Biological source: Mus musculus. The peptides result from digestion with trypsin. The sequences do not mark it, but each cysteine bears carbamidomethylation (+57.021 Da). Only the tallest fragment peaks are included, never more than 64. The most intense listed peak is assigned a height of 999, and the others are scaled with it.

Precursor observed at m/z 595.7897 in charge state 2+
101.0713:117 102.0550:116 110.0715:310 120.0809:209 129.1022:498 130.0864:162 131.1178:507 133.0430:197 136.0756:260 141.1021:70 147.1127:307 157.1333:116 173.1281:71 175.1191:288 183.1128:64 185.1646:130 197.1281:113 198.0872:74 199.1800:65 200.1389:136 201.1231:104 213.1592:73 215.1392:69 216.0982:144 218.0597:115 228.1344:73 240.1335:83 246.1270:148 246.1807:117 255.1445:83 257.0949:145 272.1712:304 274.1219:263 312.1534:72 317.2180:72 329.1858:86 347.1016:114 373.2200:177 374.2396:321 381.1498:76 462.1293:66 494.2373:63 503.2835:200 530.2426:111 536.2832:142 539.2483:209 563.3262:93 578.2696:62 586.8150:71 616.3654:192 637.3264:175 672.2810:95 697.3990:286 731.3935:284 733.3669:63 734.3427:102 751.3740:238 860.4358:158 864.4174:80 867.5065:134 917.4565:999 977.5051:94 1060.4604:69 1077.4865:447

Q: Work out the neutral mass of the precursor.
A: 1189.565 Da, the result of (m/z minus 1.00728) times 2.

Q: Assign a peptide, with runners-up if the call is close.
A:
1. ICGEDLEGAVK - 99%

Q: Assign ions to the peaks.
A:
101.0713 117 unknown
102.0550 116 imm. E
110.0715 310 unknown
120.0809 209 unknown
129.1022 498 y1-18
130.0864 162 y1-17
131.1178 507 unknown
133.0430 197 imm. C(cam)
136.0756 260 unknown
141.1021 70 unknown
147.1127 307 y1
157.1333 116 unknown
173.1281 71 unknown
175.1191 288 unknown
183.1128 64 unknown
185.1646 130 unknown
197.1281 113 unknown
198.0872 74 unknown
199.1800 65 unknown
200.1389 136 unknown
201.1231 104 unknown
213.1592 73 unknown
215.1392 69 unknown
216.0982 144 unknown
218.0597 115 unknown
228.1344 73 internal GAV
240.1335 83 unknown
246.1270 148 a2
246.1807 117 y2
255.1445 83 unknown
257.0949 145 unknown
272.1712 304 unknown
274.1219 263 b2
312.1534 72 unknown
317.2180 72 y3
329.1858 86 unknown
347.1016 114 internal CGE
373.2200 177 unknown
374.2396 321 y4
381.1498 76 unknown
462.1293 66 internal CGED
494.2373 63 unknown
503.2835 200 y5
530.2426 111 y10-18(2+)
536.2832 142 unknown
539.2483 209 y10(2+)
563.3262 93 unknown
578.2696 62 unknown
586.8150 71 unknown
616.3654 192 y6
637.3264 175 unknown
672.2810 95 unknown
697.3990 286 unknown
731.3935 284 y7
733.3669 63 unknown
734.3427 102 unknown
751.3740 238 unknown
860.4358 158 y8
864.4174 80 unknown
867.5065 134 unknown
917.4565 999 y9
977.5051 94 unknown
1060.4604 69 y10-17
1077.4865 447 y10

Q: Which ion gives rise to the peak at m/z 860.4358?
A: That's y8 at m/z 860.4358, in other words the last 8 residues (EDLEGAVK), charge 1+.

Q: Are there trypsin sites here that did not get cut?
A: There are none.